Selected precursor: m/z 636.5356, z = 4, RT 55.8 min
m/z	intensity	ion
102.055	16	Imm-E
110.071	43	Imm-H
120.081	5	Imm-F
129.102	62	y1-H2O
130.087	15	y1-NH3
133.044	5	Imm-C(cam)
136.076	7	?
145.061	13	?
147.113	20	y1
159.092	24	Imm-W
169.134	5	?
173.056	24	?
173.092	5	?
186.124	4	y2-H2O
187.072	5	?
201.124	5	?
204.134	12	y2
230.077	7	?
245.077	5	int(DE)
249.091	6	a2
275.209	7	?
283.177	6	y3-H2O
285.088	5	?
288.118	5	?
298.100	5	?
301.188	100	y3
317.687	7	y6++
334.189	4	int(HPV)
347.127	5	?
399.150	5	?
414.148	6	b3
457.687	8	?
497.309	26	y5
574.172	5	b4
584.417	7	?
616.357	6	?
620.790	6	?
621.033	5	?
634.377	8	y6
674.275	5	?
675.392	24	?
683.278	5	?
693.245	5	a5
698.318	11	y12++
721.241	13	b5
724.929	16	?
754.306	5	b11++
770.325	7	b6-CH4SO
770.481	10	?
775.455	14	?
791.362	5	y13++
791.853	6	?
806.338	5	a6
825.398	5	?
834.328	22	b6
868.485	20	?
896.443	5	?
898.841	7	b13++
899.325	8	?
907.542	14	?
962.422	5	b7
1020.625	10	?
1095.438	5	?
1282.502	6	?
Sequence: M(ox)EHC(cam)FLKWDEDEC(cam)IHPVPGK
Match confidence: confident, 98%
Chemical formula: C111H163N29O34S3
Error: +2.1 ppm
Bond coverage: 13 of 19
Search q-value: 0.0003
Protein match: Fibrillin-2 (Fbn2, Q61555)
Protein positions: 993-1012
Organism: Mus musculus

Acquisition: The origin of the sample is Mus musculus. The peptides result from digestion with trypsin. Tandem mass spectra were obtained on LTQ Orbitrap Velos.